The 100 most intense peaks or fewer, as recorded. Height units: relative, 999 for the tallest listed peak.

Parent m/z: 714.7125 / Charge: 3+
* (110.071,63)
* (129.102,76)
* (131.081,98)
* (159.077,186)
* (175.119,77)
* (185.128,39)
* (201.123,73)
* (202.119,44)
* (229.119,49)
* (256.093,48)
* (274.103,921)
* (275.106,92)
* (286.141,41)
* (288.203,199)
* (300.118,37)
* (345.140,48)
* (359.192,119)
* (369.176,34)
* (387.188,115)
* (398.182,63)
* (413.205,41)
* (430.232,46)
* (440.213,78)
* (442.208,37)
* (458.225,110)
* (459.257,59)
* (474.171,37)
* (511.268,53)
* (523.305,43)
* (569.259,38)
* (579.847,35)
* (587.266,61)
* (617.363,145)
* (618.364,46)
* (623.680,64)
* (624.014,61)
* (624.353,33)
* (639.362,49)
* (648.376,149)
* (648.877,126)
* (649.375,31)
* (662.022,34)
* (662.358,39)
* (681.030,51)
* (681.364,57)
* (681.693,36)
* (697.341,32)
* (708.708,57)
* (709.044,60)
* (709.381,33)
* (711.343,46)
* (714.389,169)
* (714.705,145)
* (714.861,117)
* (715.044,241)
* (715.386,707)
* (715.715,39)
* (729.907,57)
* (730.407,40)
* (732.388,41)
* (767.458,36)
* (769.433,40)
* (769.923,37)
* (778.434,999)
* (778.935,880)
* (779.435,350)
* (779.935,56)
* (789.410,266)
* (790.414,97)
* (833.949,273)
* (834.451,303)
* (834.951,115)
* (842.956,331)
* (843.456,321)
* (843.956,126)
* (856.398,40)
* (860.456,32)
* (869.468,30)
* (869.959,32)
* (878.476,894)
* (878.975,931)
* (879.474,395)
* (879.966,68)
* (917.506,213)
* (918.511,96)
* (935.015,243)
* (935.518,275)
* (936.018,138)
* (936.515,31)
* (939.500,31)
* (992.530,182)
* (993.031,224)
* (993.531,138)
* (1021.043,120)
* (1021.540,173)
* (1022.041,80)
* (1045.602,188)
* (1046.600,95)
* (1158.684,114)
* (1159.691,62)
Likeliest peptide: TGDLAEPYHLKKGDTVEIR
Conf.: secure, 99%
Elemental formula: C94H152N26O31 | Calculated mass: 2141.1117 Da | Matched intensity: 87% | Backbone bonds with an ion: 16 of 18 | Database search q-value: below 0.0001 | Protein: Pyruvate kinase (Amuc_0431, B2UNF7) | Location: 80-98 | Observed mass: 2141.116 Da | Residues the ladder does not order: T15-E17
Interpreted peaks: 110.071 -> H immonium | 131.081 -> a2 | 159.077 -> b2 | 175.119 -> y1 | 185.128 -> int. LA | 201.123 -> int. TV | 229.119 -> int. DL | 256.093 -> b3-H2O | 274.103 -> b3 | 275.106 -> b3 iso1 | 286.141 -> int. GDL | 288.203 -> y2 | 359.192 -> a4 | 369.176 -> b4-H2O | 387.188 -> b4 | 398.182 -> int. PYH | 430.232 -> a5 | 440.213 -> b5-H2O | 458.225 -> b5 | 459.257 -> y8 2+ | 511.268 -> int. PYHL | 523.305 -> y9 2+ | 569.259 -> b6-H2O | 579.847 -> y10 2+ | 587.266 -> b6 | 617.363 -> y5 | 618.364 -> y5 iso1 | 623.680 -> y16 3+ | 624.014 -> y16 3+ iso1 | 624.353 -> y16 3+ iso2 | 639.362 -> int. PYHLK | 648.376 -> y11 2+ | 648.877 -> y11 2+ iso1 | 649.375 -> y11 2+ iso2 | 662.022 -> y17 3+ | 662.358 -> y17 3+ iso1 | 681.030 -> y18 3+ | 681.364 -> y18 3+ iso1 | 681.693 -> y18 3+ iso2 | 708.708 -> parent-H2O 3+ | 709.044 -> parent-H2O 3+ iso1 | 709.381 -> parent-H2O 3+ iso2 | 729.907 -> y12 2+ | 730.407 -> y12 2+ iso1 | 732.388 -> y6 | 767.458 -> int. PYHLKK | 769.433 -> y13-H2O 2+ | 769.923 -> y13-NH3 2+ | 778.434 -> y13 2+ | 778.935 -> y13 2+ iso1 | 779.435 -> y13 2+ iso2 | 779.935 -> y13 2+ iso3 | 789.410 -> y7 | 790.414 -> y7 iso1 | 833.949 -> y14-H2O 2+ | 834.451 -> y14-H2O 2+ iso1 | 834.951 -> y14-H2O 2+ iso2 | 842.956 -> y14 2+ | 843.456 -> y14 2+ iso1 | 843.956 -> y14 2+ iso2 | 869.468 -> y15-H2O 2+ | 869.959 -> y15-NH3 2+ | 878.476 -> y15 2+ | 878.975 -> y15 2+ iso1 | 879.474 -> y15 2+ iso2 | 917.506 -> y8 | 918.511 -> y8 iso1 | 935.015 -> y16 2+ | 935.518 -> y16 2+ iso1 | 936.018 -> y16 2+ iso2 | 936.515 -> y16 2+ iso3 | 992.530 -> y17 2+ | 993.031 -> y17 2+ iso1 | 993.531 -> y17 2+ iso2 | 1021.043 -> y18 2+ | 1021.540 -> y18 2+ iso1 | 1022.041 -> y18 2+ iso2 | 1045.602 -> y9 | 1046.600 -> y9 iso1 | 1158.684 -> y10 | 1159.691 -> y10 iso1

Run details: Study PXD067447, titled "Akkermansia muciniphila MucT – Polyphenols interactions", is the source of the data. Derived from Akkermansia muciniphila ATCC BAA-835. Sample details: strain: MucT (ATCC BAA-835); material: cells; medium: basal medium; treatment: vehicle control; time: 12 h. Peptides were generated by digestion with trypsin. Mass spectrometer: Orbitrap Exploris 480. Fragmentation method: HCD.